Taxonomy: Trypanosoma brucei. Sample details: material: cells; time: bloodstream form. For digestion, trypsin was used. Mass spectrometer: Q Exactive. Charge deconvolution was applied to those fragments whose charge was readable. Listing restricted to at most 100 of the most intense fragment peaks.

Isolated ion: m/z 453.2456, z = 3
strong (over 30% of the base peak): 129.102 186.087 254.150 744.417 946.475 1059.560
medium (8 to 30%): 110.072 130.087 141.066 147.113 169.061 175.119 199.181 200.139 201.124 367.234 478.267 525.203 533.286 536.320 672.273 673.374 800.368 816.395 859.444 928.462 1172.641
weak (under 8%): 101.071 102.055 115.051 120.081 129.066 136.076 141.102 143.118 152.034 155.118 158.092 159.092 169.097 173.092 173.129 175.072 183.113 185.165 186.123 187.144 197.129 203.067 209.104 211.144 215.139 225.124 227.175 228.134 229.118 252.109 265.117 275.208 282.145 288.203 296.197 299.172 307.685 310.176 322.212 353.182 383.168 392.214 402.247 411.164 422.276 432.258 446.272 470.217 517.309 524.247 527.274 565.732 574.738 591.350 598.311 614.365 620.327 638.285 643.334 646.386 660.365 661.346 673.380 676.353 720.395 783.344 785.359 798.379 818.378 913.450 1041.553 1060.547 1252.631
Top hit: ANLLSDAHNFKK - almost certain
PTMs: none
Elemental formula: C60H96N18O18
Calculated monoisotopic mass: 1356.7150 Da
Error: -0.0 ppm
Bond coverage: 10 of 11
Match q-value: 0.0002
Neutral mass: 1356.715 Da
Stretches of unproven order: A1-N2
Fragment matches: H immonium 110.07, F immonium 120.08, y1-H2O 129.10, y1-NH3 130.09, y1 147.11, a2 158.09, b2-NH3 169.06, int(LS-CO) 173.13, int(SD-CO) 175.07, int(LS-H2O) 183.11, b2 186.09, int(LL-CO) 199.18, int(NL-CO) 200.14, int(LS) 201.12, int(SD) 203.07, int(AH) 209.10, int(LL) 227.18, int(NL) 228.13, int(HN) 252.11, y2 275.21, b3-NH3 282.15, b3 299.17, int(SDAH) 411.16, y3 422.28, int(AHNF) 470.22, int(HNFK) 527.27, y4 536.32, y5 673.38, y6 744.42, y7 859.44, y8-H2O 928.46, y8 946.48, y9-H2O 1041.55, y9 1059.56, y10 1172.64